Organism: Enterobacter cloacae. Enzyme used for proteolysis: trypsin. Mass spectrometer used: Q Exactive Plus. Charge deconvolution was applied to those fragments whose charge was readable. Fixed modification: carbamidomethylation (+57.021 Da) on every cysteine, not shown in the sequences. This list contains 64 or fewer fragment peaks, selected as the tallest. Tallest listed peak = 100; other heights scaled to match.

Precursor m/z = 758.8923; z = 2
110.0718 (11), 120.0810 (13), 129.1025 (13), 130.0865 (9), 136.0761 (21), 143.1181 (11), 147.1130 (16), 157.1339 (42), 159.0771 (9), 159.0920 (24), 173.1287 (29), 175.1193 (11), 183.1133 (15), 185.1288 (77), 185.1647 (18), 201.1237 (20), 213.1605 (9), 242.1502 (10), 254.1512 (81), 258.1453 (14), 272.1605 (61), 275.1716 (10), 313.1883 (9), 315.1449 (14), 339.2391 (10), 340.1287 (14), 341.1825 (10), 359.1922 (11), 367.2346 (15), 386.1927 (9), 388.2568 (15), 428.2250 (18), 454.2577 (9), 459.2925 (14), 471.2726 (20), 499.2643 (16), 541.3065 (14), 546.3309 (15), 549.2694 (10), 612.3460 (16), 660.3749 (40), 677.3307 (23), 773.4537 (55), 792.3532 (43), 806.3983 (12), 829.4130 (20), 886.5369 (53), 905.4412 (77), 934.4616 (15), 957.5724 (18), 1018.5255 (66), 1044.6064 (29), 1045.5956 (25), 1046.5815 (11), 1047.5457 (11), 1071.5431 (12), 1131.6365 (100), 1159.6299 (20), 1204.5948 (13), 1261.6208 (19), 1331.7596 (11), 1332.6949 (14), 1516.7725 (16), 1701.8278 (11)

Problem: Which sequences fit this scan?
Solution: LAAGWLIDQCELK, very strong, 99%

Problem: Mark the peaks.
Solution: 147.1130 = y1 +K; 549.2694 = y4 +CEL; 677.3307 = y5 +Q; 792.3532 = y6 +D; 905.4412 = y7 +I; 1018.5255 = y8 +L; 1204.5948 = y9 +W; 1261.6208 = y10 +G; 185.1288 = b2 +LA; 313.1883 = b4 +AG; 499.2643 = b5 +W; 612.3460 = b6 +L; 129.1025 = y1-18; 130.0865 = y1-17; 157.1339 = a2; 471.2726 = a5; 315.1449 = int(AGW); 159.0920 = imm W

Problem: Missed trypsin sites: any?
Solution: No.

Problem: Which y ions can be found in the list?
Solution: y1, y4, y5, y6, y7, y8, y9 and y10.